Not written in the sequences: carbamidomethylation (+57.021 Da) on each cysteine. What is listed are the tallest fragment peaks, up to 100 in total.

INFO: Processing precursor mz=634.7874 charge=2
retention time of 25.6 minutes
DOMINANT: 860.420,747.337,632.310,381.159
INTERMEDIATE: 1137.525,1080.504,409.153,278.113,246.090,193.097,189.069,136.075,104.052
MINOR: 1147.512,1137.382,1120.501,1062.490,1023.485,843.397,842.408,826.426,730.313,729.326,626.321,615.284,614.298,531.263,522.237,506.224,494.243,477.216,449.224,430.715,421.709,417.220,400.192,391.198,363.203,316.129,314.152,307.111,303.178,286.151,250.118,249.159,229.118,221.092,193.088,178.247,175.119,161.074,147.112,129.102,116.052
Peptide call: MGGYIDTNNQR
Probability correct: 0.99
Formula: C51H81N17O19S; Precursor mass error: -1.0 ppm; Matched intensity: 93%; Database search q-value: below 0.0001
Matched peaks:
ion	m/z
imm M	104.05
imm Y	136.08
a2	161.07
y1	175.12
b2	189.07
int(GY-CO)	193.10
int(GY)	221.09
int(ID)	229.12
b3	246.09
int(GGY)	278.11
y2-NH3	286.15
y2	303.18
a4	381.16
int(GGYI)	391.20
y3-NH3	400.19
b4	409.15
y3	417.22
y7-H2O(2+)	421.71
y7(2+)	430.72
a5	494.24
b5	522.24
y4	531.26
y5-H2O	614.30
y5-NH3	615.28
y5	632.31
y6-H2O	729.33
y6-NH3	730.31
y6	747.34
y7-H2O	842.41
y7-NH3	843.40
y7	860.42
y8	1023.49
y9-H2O	1062.49
y9	1080.50
y10-NH3	1120.50
y10	1137.53

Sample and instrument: This sample is of Prevotella intermedia ATCC 25611 = DSM 20706 origin. Digestion was done with trypsin. The instrument used was Orbitrap Fusion Lumos.